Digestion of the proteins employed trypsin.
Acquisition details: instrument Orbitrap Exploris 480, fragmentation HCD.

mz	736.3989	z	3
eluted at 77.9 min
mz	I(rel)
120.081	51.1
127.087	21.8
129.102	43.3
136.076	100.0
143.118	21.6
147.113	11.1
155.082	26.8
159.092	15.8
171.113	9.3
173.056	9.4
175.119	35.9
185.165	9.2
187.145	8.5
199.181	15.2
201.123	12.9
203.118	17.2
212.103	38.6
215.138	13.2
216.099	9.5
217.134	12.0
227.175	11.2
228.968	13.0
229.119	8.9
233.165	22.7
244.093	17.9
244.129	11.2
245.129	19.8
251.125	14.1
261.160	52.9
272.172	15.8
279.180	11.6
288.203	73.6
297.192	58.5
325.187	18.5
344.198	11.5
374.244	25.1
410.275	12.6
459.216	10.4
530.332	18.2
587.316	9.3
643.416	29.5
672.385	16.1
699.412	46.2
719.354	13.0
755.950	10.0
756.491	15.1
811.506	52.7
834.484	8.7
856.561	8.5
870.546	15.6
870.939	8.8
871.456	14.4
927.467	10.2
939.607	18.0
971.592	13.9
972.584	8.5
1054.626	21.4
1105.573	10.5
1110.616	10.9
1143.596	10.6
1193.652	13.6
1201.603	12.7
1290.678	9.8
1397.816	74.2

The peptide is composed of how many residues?
19 amino acid residues.

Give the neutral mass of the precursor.
Applying (m/z − 1.00728) × 3 yields 2206.175 Da.

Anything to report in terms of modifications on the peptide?
No, none to report.

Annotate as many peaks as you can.
136.076: Y immonium | 288.203: y2 | 175.119: y1 | 643.416: y5 | 530.332: y4 | 159.092: W immonium | 870.546: y7 | 756.491: y6 | 871.456: b8 | 971.592: y8 | 244.129: b2 | 1105.573: b10

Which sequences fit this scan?
KDLWAGTVYAMTNIILEIR, very strong
Probably mixed in: GPGIIFLIPFVDKPIVVDLR, charge 3, m/z 736.78; its peaks: 155.082: b2 | 212.103: b3 | 325.187: b4 | 811.506: b8 | 1054.626: y9 | 1397.816: b13